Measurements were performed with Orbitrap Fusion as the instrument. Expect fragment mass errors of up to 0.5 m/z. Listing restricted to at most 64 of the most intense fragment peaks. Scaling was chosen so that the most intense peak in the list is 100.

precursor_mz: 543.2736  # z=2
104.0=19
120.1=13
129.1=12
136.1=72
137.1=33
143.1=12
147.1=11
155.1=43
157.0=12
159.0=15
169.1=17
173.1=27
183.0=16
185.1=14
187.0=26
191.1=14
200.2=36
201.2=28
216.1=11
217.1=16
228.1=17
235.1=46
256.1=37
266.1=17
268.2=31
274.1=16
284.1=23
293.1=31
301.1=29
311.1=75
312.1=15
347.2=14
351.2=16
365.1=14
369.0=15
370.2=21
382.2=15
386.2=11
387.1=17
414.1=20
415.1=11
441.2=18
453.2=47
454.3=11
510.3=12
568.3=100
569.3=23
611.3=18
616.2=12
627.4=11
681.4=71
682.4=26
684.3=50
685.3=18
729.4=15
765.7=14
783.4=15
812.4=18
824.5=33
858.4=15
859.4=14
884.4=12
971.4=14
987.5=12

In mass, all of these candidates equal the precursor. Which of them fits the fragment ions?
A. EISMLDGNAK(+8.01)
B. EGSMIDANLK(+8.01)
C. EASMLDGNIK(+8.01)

It is B, EGSMIDANLK(+8.01). Matching the b and y ions to the spectrum gives 1 for A, 9 for B and 4 for C.

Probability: 99%
Fragment matches: y5 (568.3), y6 (681.4), y4 (453.2), y1 (155.1), b3-H2O (256.1), y2 (268.2), b2 (187.0), y6 M+1 (682.4), y5 M+1 (569.3), immonium M (104.0), y7 (812.4), b2-H2O (169.1), b4-H2O (387.1), b3 (274.1), y3 (382.2), a2 (159.0), y4 M+1 (454.3)